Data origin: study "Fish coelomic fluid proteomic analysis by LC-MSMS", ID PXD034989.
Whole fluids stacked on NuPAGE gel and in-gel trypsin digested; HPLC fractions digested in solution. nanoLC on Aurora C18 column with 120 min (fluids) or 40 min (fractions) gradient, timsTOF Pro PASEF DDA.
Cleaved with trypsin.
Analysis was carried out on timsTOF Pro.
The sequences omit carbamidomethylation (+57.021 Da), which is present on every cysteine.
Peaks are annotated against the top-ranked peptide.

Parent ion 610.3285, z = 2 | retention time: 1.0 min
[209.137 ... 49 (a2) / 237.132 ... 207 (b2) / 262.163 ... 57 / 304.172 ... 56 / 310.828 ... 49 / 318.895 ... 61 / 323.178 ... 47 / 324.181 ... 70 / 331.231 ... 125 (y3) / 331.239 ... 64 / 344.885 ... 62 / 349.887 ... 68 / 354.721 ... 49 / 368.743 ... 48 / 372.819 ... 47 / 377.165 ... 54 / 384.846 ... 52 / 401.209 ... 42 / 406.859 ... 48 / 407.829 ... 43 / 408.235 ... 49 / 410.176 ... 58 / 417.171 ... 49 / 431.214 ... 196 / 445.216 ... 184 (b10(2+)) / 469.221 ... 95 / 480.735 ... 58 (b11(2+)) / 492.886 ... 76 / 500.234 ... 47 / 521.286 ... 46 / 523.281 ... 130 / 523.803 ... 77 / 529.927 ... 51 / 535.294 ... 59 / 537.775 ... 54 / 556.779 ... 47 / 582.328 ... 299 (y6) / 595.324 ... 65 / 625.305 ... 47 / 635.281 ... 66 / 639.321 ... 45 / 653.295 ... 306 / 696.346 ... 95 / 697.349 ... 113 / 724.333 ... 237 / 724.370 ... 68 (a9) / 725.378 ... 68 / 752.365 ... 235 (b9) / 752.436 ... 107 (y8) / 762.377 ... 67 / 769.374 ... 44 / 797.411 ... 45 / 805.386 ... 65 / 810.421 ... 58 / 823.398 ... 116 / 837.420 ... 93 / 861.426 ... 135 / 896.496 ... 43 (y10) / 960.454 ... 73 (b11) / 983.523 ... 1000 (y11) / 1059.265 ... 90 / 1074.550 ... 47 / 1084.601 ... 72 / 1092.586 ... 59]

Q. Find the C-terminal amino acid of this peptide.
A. That is lysine (K).

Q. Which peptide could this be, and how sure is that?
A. HVSGSAVGGHAIK [very high]